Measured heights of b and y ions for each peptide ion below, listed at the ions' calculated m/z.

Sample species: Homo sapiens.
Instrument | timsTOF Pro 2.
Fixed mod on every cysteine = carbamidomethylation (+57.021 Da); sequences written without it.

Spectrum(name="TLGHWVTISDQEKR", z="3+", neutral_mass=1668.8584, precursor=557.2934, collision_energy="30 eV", mz=[303.214,432.257,438.233,488.757,560.315,595.299,631.330,675.342,694.367,728.371,762.374,795.415,875.458,976.506,1075.574,1261.654], int=[31.2,30.5,48.9,44.7,48.2,21.3,29.8,35.4,20.6,35.4,100.0,27.0,21.3,17.0,14.2,7.8], annotation=["y2","y3","y7^2","y8^2","y4","b5","y10^2","y5","b6","y12^2","y6","b7","y7","y8","y9","y10"])

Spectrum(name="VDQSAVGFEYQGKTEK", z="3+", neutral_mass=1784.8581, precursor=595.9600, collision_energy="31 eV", mz=[343.161,377.203,427.224,501.230,562.320,593.791,643.325,678.843,690.378,722.359,786.389,820.384,982.484,1186.574], int=[30.0,41.4,65.7,71.4,72.9,15.7,15.7,14.3,100.0,47.1,71.4,34.3,82.9,32.9], annotation=["b3","y3","y7^2","b5","y5","y10^2","y11^2","y12^2","y6","y13^2","y14^2","b15^2","y8","y10"])

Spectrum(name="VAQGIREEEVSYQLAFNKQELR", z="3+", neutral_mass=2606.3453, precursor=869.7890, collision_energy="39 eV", mz=[288.203,467.759,503.277,506.757,545.304,556.291,559.819,599.807,623.849,625.378,673.399,705.380,745.368,748.896,787.442,801.910,934.510,1005.548,1012.506,1111.574,1118.632,1155.098,1198.606,1246.690,1254.646,1409.754], int=[35.1,62.7,100.0,60.6,61.7,28.7,28.7,61.7,56.4,10.6,38.3,11.7,39.4,23.4,10.6,30.9,80.9,34.0,11.7,24.5,24.5,54.2,60.6,93.6,56.4,25.5], annotation=["y2","y7^2","y8^2","b9^2","y4","b10^2","y9^2","b11^2","y10^2","b6","y5","y11^2","b13^2","y12^2","y6","b14^2","y7","y8","b9","b10","y9","y19^2","b11","y10","y21^2","y11"])

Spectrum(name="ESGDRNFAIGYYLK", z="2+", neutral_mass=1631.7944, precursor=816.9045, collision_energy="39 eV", mz=[260.197,423.260,545.231,586.324,643.345,659.274,827.466,877.380,974.535,990.464,1047.485,1210.549,1373.612], int=[44.7,100.0,12.9,32.9,11.8,40.0,28.2,25.9,83.5,41.2,12.9,85.9,32.9], annotation=["y2","y3","b5","y4","y5","b6","y7","b8","y8","b9","b10","b11","b12"])

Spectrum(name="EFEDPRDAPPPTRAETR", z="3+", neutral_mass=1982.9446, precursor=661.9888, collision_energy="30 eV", mz=[276.167,512.780,548.299,732.389,830.448,854.900,889.369,960.406], int=[63.9,75.4,100.0,36.1,34.4,88.5,37.7,16.4], annotation=["y2","y9^2","y10^2","y13^2","y7","b15^2","b7","b8"])

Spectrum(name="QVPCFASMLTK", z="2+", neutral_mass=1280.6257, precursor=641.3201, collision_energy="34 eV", mz=[248.160,325.187,492.285,579.317,650.354,790.355,797.423,957.453,1054.506], int=[16.7,72.7,15.1,33.3,77.3,16.7,68.2,53.0,100.0], annotation=["y2","b3","y4","y5","y6","b7","y7","y8","y9"])

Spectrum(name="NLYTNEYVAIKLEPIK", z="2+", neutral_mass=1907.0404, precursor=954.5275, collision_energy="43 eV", mz=[357.250,727.471,911.592,1181.584,1416.810,1680.921], int=[37.3,28.0,13.3,30.7,48.0,100.0], annotation=["y3","y6","y8","b10","y12","y14"])

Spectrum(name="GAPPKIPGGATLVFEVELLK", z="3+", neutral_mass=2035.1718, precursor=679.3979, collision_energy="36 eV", mz=[359.716,373.281,388.227,439.255,451.266,474.269,502.324,530.811,564.350,580.345,601.392,718.425,730.435,736.922,775.446,846.483,877.503,947.531,976.571,1060.615,1089.655,1159.683,1190.703,1435.794], int=[74.3,56.4,23.8,76.2,9.9,100.0,82.2,12.9,56.4,19.8,70.3,46.5,42.6,55.5,9.9,9.9,36.6,9.9,67.3,19.8,39.6,25.7,35.6,20.8], annotation=["b8^2","y3","b9^2","y7^2","b5","b11^2","y4","b12^2","b6","b13^2","y5","b8","y6","y14^2","b9","b10","y7","b11","y8","b12","y9","b13","y10","b15"])